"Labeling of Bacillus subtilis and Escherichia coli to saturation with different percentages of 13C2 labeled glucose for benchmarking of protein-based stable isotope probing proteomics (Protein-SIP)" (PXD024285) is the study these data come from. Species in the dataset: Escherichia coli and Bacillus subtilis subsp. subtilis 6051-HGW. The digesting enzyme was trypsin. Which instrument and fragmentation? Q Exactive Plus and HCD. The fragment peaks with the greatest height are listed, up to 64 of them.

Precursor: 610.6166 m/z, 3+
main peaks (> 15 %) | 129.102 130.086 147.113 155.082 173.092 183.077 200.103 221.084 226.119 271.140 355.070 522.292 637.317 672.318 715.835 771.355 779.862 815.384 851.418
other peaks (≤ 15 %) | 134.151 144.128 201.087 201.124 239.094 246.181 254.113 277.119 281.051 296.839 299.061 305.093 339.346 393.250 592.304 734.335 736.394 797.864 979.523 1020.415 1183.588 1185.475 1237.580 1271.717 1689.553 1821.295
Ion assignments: 147.113 -> y1, 246.181 -> y2, 393.250 -> y3, 522.292 -> y4, 637.317 -> y5, 736.394 -> y6, 851.418 -> y7, 1183.588 -> y10, 592.304 -> y10++, 672.318 -> y11++, 715.835 -> y12++, 779.862 -> y13++, 815.384 -> y14++, 201.087 -> b2, 129.102 -> y1-H2O, 130.086 -> y1-NH3, 771.355 -> y13-NH3++, 183.077 -> b2-H2O, 254.113 -> b3-H2O, 173.092 -> a2, 200.103 -> int(AQ), 271.140 -> int(AAQ), 277.119 -> int(EF), 305.093 -> int(SC[Carbamidomethyl]G)
Peptide call: EAAQSC[Carbamidomethyl]GFKDVDEFVK (99%)
PTMs: carbamidomethylation on C6
Chemical formula: C79H120N20O28S
Precursor error: -1.2 ppm
Bonds covered: 12 of 15
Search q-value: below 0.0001
From protein: Aspartate aminotransferase (aspB, P53001)
Position in protein: 330-345